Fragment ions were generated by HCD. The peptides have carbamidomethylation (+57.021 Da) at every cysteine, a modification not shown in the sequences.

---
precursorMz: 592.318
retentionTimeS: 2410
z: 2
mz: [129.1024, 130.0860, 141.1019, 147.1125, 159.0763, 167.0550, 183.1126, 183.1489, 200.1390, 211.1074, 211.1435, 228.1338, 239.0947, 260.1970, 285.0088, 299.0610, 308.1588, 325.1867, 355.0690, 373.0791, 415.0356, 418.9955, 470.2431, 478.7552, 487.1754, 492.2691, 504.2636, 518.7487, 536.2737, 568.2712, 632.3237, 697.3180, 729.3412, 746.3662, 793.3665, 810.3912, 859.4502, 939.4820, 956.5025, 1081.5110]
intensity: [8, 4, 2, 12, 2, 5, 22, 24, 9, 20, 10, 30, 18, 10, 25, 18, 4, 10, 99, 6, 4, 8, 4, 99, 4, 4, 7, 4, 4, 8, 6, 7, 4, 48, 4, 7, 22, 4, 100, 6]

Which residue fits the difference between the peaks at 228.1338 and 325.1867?
The two peaks differ by 97.0529; this matches proline (P), residue mass 97.0528.

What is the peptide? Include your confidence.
{"LNPLNQDELK": "almost certain"}

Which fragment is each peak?
| m/z | ion |
|---|---|
| 129.1024 | y1-H2O+ |
| 130.0860 | y1-NH3+ |
| 147.1125 | y1+ |
| 183.1489 | int(PL-CO) |
| 200.1390 | a2+ |
| 211.1074 | b2-NH3+ |
| 211.1435 | int(PL) |
| 228.1338 | b2+ |
| 260.1970 | y2+ |
| 308.1588 | b3-NH3+ |
| 325.1867 | b3+ |
| 470.2431 | y8-NH3++ |
| 478.7552 | y8++ |
| 487.1754 | int(NQDE) |
| 504.2636 | y4+ |
| 568.2712 | int(PLNQD) |
| 632.3237 | y5+ |
| 697.3180 | int(PLNQDE) |
| 729.3412 | y6-NH3+ |
| 746.3662 | y6+ |
| 859.4502 | y7+ |
| 939.4820 | y8-NH3+ |
| 956.5025 | y8+ |

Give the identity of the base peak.
Assignment for m/z 956.5025: y8+, i.e. the last 8 residues (PLNQDELK), charge 1+.

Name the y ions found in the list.
y1, y2, y4, y5, y6, y7 and y8.

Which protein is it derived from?
p53 and DNA damage-regulated protein 1 (PDRG1, Q9NUG6), residues 116 to 125.